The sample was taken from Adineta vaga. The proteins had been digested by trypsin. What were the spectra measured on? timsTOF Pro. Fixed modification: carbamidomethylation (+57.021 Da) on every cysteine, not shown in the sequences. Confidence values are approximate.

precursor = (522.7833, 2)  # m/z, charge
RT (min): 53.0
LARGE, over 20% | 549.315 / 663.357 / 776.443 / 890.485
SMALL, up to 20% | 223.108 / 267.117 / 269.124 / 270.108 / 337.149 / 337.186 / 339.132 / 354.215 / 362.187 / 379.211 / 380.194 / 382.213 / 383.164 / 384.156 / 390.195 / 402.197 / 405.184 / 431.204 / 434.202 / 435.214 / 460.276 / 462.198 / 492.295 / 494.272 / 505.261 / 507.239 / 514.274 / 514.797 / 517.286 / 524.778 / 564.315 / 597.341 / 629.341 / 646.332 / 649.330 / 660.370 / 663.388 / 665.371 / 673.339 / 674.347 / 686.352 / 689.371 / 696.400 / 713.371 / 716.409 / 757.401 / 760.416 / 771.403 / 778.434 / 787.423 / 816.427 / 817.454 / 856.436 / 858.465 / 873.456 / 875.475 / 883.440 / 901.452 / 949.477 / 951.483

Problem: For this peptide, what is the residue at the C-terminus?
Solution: R (arginine).

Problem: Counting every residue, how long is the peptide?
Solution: 10 residues long.

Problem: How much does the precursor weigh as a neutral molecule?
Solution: That works out to 1043.552 Da: (m/z − 1.00728) × 2.

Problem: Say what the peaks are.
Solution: 379.211: y3 +FGR | 492.295: y4 +L | 549.315: y5 +G | 663.357: y6 +N | 776.443: y7 +L | 890.485: y8 +N | 494.272: y9^2+ +P | 269.124: b3 +GPN | 382.213: b4 +L | 362.187: y3-NH3 | 646.332: y6-NH3 | 873.456: y8-NH3 | 649.330: b7-NH3 | 354.215: a4 | 514.274: parent-NH3^2+

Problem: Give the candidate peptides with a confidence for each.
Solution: GPNLNGLFGR, 99%